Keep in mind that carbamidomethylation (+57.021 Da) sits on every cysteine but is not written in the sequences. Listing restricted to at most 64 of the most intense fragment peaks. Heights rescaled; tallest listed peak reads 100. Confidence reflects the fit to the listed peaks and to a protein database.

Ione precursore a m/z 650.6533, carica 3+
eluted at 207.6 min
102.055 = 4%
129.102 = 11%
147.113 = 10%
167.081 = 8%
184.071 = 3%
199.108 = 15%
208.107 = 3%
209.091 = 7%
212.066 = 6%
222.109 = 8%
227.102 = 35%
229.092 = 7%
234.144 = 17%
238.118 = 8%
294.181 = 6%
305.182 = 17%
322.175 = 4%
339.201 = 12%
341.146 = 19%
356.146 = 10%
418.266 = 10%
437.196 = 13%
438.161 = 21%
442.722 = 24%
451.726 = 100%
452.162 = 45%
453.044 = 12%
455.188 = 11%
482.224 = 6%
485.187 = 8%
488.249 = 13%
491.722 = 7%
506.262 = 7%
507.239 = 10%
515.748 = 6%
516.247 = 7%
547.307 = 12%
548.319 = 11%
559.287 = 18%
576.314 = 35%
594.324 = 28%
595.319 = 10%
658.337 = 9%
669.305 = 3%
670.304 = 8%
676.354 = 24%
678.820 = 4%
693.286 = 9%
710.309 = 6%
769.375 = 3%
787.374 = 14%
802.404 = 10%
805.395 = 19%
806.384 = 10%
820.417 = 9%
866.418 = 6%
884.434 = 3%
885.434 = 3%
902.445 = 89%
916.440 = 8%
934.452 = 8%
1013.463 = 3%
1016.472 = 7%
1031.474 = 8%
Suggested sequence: QPLPSAPENNPEEELASK
Posterior probability: 99%
Share of listed intensity explained: 71%
Measured neutral mass: 1948.938 Da
Annotated peaks:
102.055 = 4% imm(E)
129.102 = 11% y1-H2O
147.113 = 10% y1
167.081 = 8% ?
184.071 = 3% ?
199.108 = 15% int PE-CO
208.107 = 3% b2-H2O
209.091 = 7% b2-NH3
212.066 = 6% ?
222.109 = 8% ?
227.102 = 35% int PE
229.092 = 7% int NN
234.144 = 17% y2
238.118 = 8% ?
294.181 = 6% ?
305.182 = 17% y3
322.175 = 4% b3-NH3
339.201 = 12% b3
341.146 = 19% int PEN
356.146 = 10% int PEE
418.266 = 10% y4
437.196 = 13% ?
438.161 = 21% ?
442.722 = 24% y8-H2O++
451.726 = 100% y8++
452.162 = 45% ?
453.044 = 12% ?
455.188 = 11% int PENN
482.224 = 6% int PSAPE
485.187 = 8% int PEEE
488.249 = 13% ?
491.722 = 7% ?
506.262 = 7% b5-NH3
507.239 = 10% ?
515.748 = 6% ?
516.247 = 7% ?
547.307 = 12% y5
548.319 = 11% ?
559.287 = 18% ?
576.314 = 35% b6-H2O
594.324 = 28% b6
595.319 = 10% ?
658.337 = 9% y6-H2O
669.305 = 3% int PEEELA
670.304 = 8% y12-NH3++
676.354 = 24% y6
678.820 = 4% y12++
693.286 = 9% ?
710.309 = 6% ?
769.375 = 3% ?
787.374 = 14% y7-H2O
802.404 = 10% b8-H2O
805.395 = 19% y7
806.384 = 10% y15++
820.417 = 9% b8
866.418 = 6% ?
884.434 = 3% y8-H2O
885.434 = 3% y8-H2O isotope
902.445 = 89% y8
916.440 = 8% ?
934.452 = 8% b9
1013.463 = 3% ?
1016.472 = 7% ?
1031.474 = 8% b10-NH3

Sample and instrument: Species: Homo sapiens. Sample details: extract: multidrug inhibitor bead kinase enrichment; method: 2 m monolithic silica-C18 column, Q Exactive. Enzyme used for proteolysis: trypsin. Tandem mass spectra were obtained by HCD.